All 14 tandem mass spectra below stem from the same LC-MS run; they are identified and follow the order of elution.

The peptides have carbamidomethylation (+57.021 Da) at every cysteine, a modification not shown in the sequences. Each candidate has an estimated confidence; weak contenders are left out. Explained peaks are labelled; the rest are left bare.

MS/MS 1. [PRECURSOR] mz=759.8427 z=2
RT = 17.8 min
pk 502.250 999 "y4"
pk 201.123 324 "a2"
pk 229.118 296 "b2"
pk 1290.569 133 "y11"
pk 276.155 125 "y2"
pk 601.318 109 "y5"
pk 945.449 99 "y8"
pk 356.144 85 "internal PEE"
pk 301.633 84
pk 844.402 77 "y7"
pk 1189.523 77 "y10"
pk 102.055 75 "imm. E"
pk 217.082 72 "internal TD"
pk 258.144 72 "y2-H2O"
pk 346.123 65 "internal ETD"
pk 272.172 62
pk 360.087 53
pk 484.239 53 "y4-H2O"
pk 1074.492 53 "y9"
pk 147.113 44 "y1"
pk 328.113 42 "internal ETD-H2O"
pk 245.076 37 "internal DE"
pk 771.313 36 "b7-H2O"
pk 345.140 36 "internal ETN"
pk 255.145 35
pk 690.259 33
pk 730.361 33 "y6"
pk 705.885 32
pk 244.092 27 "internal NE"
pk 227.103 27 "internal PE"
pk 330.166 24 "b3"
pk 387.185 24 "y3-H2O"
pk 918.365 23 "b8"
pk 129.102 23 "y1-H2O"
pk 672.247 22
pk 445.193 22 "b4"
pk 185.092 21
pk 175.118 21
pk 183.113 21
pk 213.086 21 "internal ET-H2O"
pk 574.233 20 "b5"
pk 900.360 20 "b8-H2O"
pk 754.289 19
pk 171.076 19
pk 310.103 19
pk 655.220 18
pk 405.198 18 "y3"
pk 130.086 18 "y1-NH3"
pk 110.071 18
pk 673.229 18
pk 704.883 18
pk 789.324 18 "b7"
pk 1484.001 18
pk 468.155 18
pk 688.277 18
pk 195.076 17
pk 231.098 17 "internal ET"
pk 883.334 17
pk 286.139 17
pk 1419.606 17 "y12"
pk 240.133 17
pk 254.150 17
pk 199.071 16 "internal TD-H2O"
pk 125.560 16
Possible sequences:
  VETDETNEVPEEK, 0.99
Calculated monoisotopic mass: 1517.6733 Da | Measured neutral mass: 1517.671 Da

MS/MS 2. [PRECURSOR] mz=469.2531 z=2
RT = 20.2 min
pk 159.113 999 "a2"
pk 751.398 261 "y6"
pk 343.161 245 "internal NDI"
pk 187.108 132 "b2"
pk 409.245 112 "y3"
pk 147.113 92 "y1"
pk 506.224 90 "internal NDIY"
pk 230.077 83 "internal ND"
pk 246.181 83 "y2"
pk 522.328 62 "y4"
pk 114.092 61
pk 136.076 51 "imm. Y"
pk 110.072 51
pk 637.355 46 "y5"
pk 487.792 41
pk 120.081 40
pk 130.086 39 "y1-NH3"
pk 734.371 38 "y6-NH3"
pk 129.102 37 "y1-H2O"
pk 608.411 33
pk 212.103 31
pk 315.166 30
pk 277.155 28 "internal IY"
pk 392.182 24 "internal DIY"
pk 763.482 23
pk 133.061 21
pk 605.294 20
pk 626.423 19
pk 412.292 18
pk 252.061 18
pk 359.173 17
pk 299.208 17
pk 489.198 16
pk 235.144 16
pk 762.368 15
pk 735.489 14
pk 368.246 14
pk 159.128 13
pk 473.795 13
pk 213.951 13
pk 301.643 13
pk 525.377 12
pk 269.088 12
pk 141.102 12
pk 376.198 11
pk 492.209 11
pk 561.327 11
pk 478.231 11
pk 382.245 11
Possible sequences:
  SVNDIYVK, 0.99
Calculated monoisotopic mass: 936.4916 Da | Measured neutral mass: 936.492 Da

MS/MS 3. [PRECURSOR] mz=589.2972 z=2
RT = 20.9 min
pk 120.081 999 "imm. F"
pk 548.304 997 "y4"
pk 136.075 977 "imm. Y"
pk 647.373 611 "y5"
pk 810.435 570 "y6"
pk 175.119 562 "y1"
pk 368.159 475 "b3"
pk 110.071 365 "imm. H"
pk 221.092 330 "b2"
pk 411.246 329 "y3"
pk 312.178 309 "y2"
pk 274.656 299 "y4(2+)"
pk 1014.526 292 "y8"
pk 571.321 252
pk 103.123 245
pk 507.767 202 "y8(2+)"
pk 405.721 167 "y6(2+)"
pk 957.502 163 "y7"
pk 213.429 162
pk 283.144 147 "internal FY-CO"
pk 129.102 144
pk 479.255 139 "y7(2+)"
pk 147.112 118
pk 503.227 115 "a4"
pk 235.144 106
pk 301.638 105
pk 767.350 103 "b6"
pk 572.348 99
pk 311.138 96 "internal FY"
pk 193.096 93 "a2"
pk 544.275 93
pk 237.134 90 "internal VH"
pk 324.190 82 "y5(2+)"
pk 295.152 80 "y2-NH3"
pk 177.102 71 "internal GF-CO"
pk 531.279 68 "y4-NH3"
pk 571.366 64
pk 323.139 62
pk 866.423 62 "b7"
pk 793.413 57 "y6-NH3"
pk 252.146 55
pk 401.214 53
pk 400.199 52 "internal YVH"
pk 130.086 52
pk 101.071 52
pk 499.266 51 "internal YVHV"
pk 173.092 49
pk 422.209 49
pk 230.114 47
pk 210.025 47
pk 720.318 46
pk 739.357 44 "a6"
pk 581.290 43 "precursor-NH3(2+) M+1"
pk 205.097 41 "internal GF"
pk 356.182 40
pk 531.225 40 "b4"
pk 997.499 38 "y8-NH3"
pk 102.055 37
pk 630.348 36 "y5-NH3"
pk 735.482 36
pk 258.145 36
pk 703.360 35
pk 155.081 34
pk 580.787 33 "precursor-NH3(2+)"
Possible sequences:
  YGFYVHVHR, 0.99
Calculated monoisotopic mass: 1176.5829 Da | Measured neutral mass: 1176.580 Da

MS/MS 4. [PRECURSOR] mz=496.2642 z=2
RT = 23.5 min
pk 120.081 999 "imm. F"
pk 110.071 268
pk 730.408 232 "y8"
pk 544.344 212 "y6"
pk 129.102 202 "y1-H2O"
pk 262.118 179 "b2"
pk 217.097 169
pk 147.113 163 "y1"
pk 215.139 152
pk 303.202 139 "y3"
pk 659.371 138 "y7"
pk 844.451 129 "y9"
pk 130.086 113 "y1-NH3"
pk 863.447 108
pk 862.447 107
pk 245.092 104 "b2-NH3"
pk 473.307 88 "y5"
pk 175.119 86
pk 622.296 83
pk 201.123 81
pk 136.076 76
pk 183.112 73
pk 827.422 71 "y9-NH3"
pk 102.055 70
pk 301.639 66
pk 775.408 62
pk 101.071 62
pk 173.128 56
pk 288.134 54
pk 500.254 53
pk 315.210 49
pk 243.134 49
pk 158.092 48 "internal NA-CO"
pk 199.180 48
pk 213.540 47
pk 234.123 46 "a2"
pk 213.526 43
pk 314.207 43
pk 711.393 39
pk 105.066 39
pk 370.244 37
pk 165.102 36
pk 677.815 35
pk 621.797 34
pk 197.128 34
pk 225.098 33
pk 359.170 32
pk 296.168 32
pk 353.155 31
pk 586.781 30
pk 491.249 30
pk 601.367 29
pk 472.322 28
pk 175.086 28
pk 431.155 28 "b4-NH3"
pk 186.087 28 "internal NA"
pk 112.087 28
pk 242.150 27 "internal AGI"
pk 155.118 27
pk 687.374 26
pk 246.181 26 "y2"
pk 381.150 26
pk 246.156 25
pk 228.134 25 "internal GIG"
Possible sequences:
  FNADAGIGVK, 0.99
Calculated monoisotopic mass: 990.5134 Da | Measured neutral mass: 990.514 Da

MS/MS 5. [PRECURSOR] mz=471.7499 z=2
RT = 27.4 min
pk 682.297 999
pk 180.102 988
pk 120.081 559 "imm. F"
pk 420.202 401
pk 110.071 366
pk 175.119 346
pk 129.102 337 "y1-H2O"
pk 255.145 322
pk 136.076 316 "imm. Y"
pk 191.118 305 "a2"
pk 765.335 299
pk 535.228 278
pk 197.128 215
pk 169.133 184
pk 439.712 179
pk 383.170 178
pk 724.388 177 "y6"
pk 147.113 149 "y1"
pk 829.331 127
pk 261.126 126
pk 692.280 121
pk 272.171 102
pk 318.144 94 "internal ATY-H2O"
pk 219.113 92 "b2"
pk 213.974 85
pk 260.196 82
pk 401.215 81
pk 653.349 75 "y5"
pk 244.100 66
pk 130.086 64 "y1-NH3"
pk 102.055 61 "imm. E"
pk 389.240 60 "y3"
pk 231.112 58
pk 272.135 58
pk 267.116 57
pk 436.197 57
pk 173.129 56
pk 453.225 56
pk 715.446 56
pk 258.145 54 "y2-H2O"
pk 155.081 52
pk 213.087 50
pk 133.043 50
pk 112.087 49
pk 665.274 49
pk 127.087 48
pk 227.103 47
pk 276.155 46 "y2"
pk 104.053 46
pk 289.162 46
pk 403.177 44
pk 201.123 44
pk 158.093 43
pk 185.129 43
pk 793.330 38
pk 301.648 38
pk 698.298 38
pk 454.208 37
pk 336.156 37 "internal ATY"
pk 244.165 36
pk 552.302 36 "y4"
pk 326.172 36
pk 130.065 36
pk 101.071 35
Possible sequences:
  AFATYLEK, 0.99
Calculated monoisotopic mass: 941.4858 Da | Measured neutral mass: 941.485 Da

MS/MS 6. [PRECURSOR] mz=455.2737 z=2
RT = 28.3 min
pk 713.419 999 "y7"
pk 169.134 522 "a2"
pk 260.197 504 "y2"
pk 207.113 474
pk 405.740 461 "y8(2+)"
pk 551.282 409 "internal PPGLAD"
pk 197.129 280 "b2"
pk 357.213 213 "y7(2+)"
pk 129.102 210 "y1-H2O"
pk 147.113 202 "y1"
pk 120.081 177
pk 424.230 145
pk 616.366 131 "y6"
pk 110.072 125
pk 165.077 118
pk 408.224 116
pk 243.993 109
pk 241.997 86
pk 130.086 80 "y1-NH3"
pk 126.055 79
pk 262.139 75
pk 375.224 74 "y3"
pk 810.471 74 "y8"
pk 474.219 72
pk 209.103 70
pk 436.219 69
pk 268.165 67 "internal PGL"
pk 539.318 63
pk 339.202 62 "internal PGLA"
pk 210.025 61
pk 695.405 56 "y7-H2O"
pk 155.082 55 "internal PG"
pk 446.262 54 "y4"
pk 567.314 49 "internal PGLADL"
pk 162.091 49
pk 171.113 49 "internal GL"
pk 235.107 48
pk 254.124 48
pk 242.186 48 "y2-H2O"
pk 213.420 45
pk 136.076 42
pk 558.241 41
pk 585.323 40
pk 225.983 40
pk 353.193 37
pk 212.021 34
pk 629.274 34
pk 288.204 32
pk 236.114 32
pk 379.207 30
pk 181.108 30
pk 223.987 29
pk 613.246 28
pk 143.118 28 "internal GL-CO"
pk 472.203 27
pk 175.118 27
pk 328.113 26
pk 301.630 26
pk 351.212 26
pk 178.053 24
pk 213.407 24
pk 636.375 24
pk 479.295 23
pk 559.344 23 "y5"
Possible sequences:
  VPPGLADLK, 0.99
Calculated monoisotopic mass: 908.5331 Da | Measured neutral mass: 908.533 Da

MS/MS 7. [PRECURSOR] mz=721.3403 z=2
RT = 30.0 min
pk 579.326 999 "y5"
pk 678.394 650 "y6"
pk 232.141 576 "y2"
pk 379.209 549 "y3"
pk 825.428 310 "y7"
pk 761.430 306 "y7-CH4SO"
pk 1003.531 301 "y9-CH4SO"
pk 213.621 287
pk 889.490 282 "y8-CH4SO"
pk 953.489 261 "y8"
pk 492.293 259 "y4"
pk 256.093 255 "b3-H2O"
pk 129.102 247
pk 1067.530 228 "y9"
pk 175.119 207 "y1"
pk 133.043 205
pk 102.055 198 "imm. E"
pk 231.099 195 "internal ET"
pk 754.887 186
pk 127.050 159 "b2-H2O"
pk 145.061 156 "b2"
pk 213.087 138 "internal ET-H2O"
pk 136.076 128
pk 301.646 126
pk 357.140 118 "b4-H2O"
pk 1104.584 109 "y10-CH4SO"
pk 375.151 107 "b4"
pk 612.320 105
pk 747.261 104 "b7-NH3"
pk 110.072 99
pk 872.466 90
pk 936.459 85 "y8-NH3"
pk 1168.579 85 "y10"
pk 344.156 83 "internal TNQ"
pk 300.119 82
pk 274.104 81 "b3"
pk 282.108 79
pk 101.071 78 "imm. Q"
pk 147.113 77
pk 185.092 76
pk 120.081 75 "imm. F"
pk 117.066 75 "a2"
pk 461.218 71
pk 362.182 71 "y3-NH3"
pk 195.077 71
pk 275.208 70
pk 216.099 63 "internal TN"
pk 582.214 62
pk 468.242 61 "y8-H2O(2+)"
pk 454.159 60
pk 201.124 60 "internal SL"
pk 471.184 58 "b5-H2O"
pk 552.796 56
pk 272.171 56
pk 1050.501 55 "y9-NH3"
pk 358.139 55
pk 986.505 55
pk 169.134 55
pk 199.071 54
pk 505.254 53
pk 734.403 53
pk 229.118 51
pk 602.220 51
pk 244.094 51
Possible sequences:
  GSETNQM(ox)VSLFGR, 0.99
Calculated monoisotopic mass: 1440.6667 Da | Measured neutral mass: 1440.666 Da

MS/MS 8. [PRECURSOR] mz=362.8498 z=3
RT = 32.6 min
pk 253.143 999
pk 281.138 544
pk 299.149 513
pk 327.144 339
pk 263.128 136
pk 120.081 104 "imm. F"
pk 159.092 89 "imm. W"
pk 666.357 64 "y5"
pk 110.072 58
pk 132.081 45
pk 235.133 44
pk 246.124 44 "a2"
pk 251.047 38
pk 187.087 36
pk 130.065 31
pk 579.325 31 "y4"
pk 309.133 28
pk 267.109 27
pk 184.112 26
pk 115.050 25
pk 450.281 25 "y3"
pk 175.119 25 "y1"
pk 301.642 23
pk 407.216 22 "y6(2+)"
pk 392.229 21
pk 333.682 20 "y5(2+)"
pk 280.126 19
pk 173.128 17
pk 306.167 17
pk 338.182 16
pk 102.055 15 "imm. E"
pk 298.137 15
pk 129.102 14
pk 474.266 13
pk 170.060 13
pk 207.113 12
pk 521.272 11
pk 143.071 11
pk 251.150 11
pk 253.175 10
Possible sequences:
  SWFSEFKR, 0.90
Calculated monoisotopic mass: 1085.5294 Da | Measured neutral mass: 1085.528 Da

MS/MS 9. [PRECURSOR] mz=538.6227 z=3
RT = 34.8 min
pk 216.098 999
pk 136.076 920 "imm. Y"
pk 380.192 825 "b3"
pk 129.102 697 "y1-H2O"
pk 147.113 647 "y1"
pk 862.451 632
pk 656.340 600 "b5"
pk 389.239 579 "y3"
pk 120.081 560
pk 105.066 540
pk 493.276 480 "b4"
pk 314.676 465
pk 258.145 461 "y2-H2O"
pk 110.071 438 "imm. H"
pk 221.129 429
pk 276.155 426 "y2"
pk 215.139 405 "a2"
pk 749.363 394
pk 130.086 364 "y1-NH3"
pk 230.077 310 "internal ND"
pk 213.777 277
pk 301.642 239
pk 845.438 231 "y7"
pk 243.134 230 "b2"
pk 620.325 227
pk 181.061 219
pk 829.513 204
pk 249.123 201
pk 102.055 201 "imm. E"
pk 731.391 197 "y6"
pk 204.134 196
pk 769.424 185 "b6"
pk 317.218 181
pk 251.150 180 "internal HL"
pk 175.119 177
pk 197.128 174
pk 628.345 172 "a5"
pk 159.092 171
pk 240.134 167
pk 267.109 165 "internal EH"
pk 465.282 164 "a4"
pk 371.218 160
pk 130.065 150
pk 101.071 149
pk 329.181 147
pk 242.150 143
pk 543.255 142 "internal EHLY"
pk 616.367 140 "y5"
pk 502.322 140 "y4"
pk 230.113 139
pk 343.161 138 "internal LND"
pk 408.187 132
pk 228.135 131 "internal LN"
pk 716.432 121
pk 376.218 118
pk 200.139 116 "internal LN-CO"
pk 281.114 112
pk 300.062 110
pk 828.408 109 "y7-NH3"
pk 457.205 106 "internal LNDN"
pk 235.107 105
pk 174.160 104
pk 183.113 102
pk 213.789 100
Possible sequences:
  LEHLYLNDNIIEK, 0.99
Calculated monoisotopic mass: 1612.8461 Da | Measured neutral mass: 1612.846 Da

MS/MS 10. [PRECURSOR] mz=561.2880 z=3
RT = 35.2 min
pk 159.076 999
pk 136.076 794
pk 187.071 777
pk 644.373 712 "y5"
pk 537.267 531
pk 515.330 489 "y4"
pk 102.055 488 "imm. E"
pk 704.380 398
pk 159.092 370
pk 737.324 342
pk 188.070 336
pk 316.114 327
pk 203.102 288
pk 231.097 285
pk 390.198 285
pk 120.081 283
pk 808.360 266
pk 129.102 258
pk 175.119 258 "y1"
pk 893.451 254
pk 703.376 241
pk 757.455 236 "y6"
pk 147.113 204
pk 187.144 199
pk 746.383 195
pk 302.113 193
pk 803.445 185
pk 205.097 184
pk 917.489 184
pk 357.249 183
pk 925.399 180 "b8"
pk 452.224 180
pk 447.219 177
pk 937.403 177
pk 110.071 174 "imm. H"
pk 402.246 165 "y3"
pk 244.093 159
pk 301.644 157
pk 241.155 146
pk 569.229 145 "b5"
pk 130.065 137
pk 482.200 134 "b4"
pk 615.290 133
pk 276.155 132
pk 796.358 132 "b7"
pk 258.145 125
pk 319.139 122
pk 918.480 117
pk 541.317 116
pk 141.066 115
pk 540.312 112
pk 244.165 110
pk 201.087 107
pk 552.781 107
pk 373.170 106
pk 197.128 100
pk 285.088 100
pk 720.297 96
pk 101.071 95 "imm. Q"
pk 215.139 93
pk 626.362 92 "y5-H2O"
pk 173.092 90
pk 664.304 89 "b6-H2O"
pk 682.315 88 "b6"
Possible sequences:
  TDHQSLNELELNLR, 0.99
Calculated monoisotopic mass: 1680.8431 Da | Measured neutral mass: 1680.842 Da
Looks chimeric with: TEFWLGNEK (2+), giving y1 147.11, b2 231.10, y2 276.16, y3 390.20, y4 447.22, y6 746.38, y7 893.45

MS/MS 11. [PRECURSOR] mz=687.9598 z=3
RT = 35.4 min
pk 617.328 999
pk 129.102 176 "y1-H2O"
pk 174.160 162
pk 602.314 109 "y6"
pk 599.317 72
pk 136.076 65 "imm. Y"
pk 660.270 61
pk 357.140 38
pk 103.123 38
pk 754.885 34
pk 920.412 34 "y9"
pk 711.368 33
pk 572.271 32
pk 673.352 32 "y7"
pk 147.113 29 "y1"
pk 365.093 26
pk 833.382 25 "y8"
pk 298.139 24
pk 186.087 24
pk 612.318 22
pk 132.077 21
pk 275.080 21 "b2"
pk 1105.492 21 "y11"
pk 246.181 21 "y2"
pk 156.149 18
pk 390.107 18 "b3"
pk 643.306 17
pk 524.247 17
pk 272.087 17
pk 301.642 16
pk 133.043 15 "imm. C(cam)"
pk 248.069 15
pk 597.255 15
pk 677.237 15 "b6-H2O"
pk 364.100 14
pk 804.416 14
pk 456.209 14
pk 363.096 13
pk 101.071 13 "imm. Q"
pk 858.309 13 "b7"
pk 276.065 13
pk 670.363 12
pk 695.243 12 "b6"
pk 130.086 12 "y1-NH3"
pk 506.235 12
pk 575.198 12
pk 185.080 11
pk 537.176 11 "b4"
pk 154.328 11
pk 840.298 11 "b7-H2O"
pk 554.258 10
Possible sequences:
  NCDFASYVGQSCAPGSDVK, 0.99
Calculated monoisotopic mass: 2060.8568 Da | Measured neutral mass: 2060.858 Da

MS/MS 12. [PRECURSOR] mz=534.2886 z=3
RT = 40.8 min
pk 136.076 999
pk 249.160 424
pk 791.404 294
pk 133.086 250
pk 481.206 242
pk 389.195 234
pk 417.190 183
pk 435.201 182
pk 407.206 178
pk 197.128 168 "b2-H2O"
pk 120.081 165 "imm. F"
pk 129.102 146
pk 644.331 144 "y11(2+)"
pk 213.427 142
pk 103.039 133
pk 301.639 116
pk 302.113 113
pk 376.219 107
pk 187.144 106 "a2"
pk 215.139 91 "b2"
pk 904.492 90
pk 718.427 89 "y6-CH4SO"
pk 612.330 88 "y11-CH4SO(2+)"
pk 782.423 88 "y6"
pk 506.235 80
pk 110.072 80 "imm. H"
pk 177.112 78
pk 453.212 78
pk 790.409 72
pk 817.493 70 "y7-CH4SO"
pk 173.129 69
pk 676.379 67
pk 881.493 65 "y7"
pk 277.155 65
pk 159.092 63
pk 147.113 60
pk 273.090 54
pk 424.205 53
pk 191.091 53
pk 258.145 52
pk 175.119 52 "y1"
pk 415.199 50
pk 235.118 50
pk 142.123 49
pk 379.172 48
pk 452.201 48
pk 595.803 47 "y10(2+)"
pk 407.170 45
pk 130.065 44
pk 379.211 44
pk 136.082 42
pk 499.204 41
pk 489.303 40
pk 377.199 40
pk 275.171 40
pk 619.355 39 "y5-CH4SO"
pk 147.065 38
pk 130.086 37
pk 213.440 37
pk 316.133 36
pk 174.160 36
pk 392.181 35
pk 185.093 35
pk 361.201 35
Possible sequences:
  ITVPDGHVVM(ox)LTFR, 0.90
Calculated monoisotopic mass: 1599.8443 Da | Measured neutral mass: 1599.844 Da
Looks chimeric with: YLDWITQK (2+), giving y1 147.11, y2 275.17, b2 277.16, y3 376.22, b3 392.18, y4 489.30, y6 790.41

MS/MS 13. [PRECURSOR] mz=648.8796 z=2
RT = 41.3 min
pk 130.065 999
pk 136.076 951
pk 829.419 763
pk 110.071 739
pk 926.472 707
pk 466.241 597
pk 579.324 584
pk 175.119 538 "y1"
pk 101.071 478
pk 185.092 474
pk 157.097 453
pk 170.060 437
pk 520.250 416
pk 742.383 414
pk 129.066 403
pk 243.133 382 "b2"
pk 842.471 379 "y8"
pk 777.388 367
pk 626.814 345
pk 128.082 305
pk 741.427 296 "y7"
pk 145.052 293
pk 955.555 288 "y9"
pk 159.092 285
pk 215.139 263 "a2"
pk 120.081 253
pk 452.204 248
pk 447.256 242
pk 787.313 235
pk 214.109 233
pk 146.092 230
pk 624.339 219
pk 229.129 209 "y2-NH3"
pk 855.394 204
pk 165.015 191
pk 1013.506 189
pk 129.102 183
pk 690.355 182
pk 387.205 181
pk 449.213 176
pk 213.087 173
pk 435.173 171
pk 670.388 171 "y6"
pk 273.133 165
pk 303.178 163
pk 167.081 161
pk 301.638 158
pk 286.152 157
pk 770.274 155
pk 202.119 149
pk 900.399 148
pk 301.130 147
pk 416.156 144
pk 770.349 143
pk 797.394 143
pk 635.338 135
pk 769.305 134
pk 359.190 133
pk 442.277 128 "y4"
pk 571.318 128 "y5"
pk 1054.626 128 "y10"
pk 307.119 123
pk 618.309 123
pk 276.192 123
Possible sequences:
  ELVLTAVEVPAR, 0.99
Calculated monoisotopic mass: 1295.7449 Da | Measured neutral mass: 1295.745 Da

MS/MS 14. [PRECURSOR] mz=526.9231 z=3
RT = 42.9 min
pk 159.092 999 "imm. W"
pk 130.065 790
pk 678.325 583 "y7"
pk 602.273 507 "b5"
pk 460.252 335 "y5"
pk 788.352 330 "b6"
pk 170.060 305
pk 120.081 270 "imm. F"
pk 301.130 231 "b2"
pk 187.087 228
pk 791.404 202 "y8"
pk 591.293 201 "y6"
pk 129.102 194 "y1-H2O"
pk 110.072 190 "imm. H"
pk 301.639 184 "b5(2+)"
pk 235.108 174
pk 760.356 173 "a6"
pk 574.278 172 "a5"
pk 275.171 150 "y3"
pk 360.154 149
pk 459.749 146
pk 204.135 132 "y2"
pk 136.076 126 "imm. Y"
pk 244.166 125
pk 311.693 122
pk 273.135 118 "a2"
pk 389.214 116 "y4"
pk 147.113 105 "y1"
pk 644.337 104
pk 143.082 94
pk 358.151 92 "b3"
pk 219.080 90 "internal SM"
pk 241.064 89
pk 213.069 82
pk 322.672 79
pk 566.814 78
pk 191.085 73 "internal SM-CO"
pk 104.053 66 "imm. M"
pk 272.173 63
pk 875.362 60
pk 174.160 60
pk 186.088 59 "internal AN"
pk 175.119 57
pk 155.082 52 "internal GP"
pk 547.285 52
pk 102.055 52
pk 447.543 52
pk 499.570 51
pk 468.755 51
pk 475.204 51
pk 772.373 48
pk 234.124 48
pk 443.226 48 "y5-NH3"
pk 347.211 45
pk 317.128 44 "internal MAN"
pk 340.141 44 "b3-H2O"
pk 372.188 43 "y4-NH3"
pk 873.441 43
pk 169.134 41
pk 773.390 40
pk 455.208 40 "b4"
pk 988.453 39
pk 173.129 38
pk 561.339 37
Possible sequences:
  HYGPFWLSMANAGK, 0.99
Calculated monoisotopic mass: 1577.7449 Da | Measured neutral mass: 1577.747 Da

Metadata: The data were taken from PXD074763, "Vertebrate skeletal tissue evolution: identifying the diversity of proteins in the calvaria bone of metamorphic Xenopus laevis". Source species: Xenopus laevis. Stage NF60 calvaria cleaned with collagenase/trypsin and dried, chondroitinase-treated, then extracted sequentially with 4 M guanidine (E1) and 0.5 M EDTA (E2). SP3 cleanup and trypsin digestion, reversed-phase nanoLC on UltiMate 3000 with Q Exactive HF-X, HCD. Cleavage enzyme: trypsin. Instrument used: Q Exactive HF-X. Fragmentation used: HCD.